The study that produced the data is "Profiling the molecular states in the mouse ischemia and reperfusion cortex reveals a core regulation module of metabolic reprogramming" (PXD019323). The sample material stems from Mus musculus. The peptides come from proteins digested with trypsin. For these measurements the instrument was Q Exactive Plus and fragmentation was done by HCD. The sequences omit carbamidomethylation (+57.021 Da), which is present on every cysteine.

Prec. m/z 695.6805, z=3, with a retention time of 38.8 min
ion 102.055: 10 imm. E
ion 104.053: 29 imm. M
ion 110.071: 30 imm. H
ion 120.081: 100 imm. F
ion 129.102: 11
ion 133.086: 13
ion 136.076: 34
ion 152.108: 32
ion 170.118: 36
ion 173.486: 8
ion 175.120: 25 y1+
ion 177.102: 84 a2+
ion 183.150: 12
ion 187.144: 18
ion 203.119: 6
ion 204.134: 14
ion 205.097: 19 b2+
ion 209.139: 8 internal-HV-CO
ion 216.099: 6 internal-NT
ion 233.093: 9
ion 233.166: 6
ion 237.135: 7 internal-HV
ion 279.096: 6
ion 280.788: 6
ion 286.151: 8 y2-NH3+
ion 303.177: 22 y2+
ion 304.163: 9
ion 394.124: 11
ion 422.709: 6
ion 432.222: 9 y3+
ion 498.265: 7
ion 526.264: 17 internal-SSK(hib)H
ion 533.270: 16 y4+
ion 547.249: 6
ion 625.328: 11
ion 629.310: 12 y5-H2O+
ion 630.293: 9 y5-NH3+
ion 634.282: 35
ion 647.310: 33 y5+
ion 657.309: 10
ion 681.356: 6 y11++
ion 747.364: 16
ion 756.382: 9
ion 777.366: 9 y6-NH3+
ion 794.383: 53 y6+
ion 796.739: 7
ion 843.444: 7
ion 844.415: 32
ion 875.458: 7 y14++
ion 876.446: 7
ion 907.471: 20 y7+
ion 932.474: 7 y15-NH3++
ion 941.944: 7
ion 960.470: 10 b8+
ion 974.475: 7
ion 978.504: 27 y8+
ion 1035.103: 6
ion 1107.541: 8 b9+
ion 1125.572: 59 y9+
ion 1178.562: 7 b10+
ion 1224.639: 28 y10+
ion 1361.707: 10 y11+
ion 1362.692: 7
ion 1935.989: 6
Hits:
1. GFMSSK(hib)HVFALFNTEQR | probable, 90%
Mods: hydroxyisobutyrylation on K6; Monoisotopic mass: 2084.0149 Da; Neutral mass: 2084.020 Da